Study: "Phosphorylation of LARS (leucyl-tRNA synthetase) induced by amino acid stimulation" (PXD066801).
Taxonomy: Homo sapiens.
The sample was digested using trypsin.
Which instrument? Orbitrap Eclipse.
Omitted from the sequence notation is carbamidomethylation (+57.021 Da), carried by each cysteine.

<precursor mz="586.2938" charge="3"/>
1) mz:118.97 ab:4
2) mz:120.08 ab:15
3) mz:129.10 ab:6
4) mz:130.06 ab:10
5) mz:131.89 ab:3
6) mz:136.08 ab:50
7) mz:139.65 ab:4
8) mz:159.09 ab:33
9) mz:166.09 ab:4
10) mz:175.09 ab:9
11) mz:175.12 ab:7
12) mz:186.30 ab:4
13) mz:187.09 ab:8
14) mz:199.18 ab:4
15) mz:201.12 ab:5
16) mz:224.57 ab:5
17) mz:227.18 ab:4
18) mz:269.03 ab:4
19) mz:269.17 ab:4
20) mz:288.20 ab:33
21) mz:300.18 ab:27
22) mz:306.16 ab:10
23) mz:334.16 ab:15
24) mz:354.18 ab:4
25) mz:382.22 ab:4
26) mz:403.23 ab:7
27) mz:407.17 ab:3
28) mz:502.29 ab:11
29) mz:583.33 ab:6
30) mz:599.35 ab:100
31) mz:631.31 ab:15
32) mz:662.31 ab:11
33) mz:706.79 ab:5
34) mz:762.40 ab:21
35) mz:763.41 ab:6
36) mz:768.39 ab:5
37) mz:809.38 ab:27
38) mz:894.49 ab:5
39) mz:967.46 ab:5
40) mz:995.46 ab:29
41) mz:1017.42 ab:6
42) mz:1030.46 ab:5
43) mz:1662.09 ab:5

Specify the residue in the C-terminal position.
Arginine [R].

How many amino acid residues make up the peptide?
13 residues long.

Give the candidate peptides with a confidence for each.
- KQEFEFWYPVDLR | 0.99

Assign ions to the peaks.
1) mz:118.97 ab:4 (?)
2) mz:120.08 ab:15 (b2-H2O++)
3) mz:129.10 ab:6 (?)
4) mz:130.06 ab:10 (?)
5) mz:131.89 ab:3 (?)
6) mz:136.08 ab:50 (immonium Y)
7) mz:139.65 ab:4 (?)
8) mz:159.09 ab:33 (immonium W)
9) mz:166.09 ab:4 (?)
10) mz:175.09 ab:9 (?)
11) mz:175.12 ab:7 (y1)
12) mz:186.30 ab:4 (?)
13) mz:187.09 ab:8 (?)
14) mz:199.18 ab:4 (?)
15) mz:201.12 ab:5 (?)
16) mz:224.57 ab:5 (?)
17) mz:227.18 ab:4 (?)
18) mz:269.03 ab:4 (?)
19) mz:269.17 ab:4 (?)
20) mz:288.20 ab:33 (y2)
21) mz:300.18 ab:27 (y5++)
22) mz:306.16 ab:10 (internal FW-CO)
23) mz:334.16 ab:15 (internal FW)
24) mz:354.18 ab:4 (?)
25) mz:382.22 ab:4 (?)
26) mz:403.23 ab:7 (y3)
27) mz:407.17 ab:3 (?)
28) mz:502.29 ab:11 (y4)
29) mz:583.33 ab:6 (?)
30) mz:599.35 ab:100 (y5)
31) mz:631.31 ab:15 (?)
32) mz:662.31 ab:11 (b5)
33) mz:706.79 ab:5 (?)
34) mz:762.40 ab:21 (?)
35) mz:763.41 ab:6 (?)
36) mz:768.39 ab:5 (?)
37) mz:809.38 ab:27 (b6)
38) mz:894.49 ab:5 (?)
39) mz:967.46 ab:5 (a7)
40) mz:995.46 ab:29 (b7)
41) mz:1017.42 ab:6 (?)
42) mz:1030.46 ab:5 (?)
43) mz:1662.09 ab:5 (?)

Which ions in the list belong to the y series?
y1, y2, y3, y4 and y5.

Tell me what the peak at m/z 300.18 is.
That peak, m/z 300.18, is y5++: the last 5 residues (PVDLR), charge 2+.